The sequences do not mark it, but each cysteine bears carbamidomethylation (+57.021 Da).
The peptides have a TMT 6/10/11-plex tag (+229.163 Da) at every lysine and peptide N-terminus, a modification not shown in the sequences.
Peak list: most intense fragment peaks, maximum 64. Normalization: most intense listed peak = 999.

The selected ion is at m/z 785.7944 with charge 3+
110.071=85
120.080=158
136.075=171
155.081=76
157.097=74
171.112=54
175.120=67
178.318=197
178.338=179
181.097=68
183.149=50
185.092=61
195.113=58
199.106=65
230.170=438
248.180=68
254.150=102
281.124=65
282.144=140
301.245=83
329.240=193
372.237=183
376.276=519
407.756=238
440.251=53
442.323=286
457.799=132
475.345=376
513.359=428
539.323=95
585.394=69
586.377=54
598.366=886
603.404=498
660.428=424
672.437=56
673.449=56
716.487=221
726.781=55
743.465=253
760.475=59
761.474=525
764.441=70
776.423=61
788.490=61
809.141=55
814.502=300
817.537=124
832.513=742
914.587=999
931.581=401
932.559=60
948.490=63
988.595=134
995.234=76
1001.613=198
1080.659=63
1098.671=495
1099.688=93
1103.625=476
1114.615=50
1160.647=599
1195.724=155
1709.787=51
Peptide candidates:
#1 VLAFTAVGDGPPSPTIQVK (0.99)
Mods: only the fixed ones; Mass error: -0.1 ppm; Intensity explained: 83%; Cleavages seen: 18 of 18; From protein: Receptor-type tyrosine-protein phosphatase F (PTPRF, P10586); Residues: 488-506; Neutral mass: 2354.361 Da
Matched peaks:
376.276 y1
475.345 y2
603.404 y3
716.487 y4
817.537 y5
914.587 y6
457.799 y6^2
1001.613 y7
1098.671 y8
1195.724 y9
598.366 y9^2
329.240 b1
442.323 b2
513.359 b3
660.428 b4
761.474 b5
832.513 b6
931.581 b7
988.595 b8
1103.625 b9
1160.647 b10
585.394 y3-H2O
586.377 y3-NH3
1080.659 y8-H2O
743.465 b5-H2O
814.502 b6-H2O
301.245 a1
155.081 GP internal
157.097 VG internal
171.112 AV internal
181.097 PT-H2O internal
185.092 PS internal
195.113 PP internal
199.106 PT internal
282.144 PPS internal
440.251 PTIQ internal
539.323 PTIQV internal
120.080 imm F
230.170 whole tag

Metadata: Species sampled: Homo sapiens. Sample conditions: material: cultured cells. Digestion of the proteins employed trypsin. Which instrument and fragmentation? Orbitrap Fusion Lumos and HCD.